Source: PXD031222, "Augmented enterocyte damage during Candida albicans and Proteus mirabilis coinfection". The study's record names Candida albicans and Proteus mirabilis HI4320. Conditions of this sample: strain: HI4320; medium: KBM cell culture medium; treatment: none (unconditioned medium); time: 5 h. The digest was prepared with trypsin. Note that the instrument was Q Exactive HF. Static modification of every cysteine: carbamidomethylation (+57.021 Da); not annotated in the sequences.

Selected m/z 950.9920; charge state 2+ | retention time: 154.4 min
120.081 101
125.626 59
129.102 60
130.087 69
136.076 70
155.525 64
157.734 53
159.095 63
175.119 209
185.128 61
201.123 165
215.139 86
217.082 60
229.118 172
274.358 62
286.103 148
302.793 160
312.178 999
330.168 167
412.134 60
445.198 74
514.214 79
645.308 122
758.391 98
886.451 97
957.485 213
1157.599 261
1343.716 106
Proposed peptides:
#1 IDITDSVSIAQLFADHR, high
Formula: C83H133N23O28
Monoisotopic mass: 1899.9690 Da
Backbone bonds with an ion: 9 of 16
Neutral mass: 1899.969 Da
Peak assignments: 312.178 y2; 1157.599 y10; 957.485 y8; 175.119 y1; 229.118 b2; 330.168 int(DIT); 201.123 a2; 645.308 b6; 1343.716 y12; 120.081 immonium F; 758.391 y6; 886.451 y7; 215.139 int(IT); 185.128 int(IA); 217.082 int(TD)